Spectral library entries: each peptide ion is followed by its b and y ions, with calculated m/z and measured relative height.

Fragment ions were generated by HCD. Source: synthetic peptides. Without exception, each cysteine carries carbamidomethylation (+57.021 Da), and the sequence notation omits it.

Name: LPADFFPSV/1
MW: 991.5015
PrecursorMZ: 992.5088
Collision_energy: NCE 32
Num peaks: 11
205.118 140 y2
211.144 180 b2
282.181 120 b3
302.171 999 y3
397.208 649 b4
449.239 509 y4
544.277 779 b5
691.345 689 b6
788.398 30 b7
875.430 20 b8
879.425 80 y8

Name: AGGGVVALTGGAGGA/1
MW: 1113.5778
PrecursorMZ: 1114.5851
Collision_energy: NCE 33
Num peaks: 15
186.087 70 b3
204.098 140 y3
243.109 340 b4
275.135 100 y4
332.156 150 y5
342.177 999 b5
389.178 280 y6
441.246 649 b6
490.226 340 y7
512.283 779 b7
603.310 170 y8
625.367 230 b8
674.347 110 y9
726.414 130 b9
911.495 70 b12

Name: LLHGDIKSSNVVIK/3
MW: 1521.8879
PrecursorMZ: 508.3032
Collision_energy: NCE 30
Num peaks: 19
147.113 500 y1
227.175 120 b2
260.197 280 y2
359.265 60 y3
364.234 220 b3
437.771 170 y8++
494.314 340 y9++
533.288 40 b10++
536.283 559 b5
580.338 350 y11++
582.822 180 b11++
632.356 140 b12++
648.867 999 y12++
649.367 799 b6
659.409 140 y6
705.409 210 y13++
746.441 719 y7
874.536 100 y8
1159.668 40 y11

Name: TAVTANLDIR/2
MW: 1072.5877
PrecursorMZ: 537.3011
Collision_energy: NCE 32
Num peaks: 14
173.092 759 b2
175.119 70 y1
272.160 150 b3
288.203 470 y2
373.208 40 b4
401.725 30 y7++
403.230 70 y3
451.259 30 y8++
516.314 50 y4
630.357 230 y5
701.394 440 y6
802.442 999 y7
901.510 400 y8
972.547 30 y9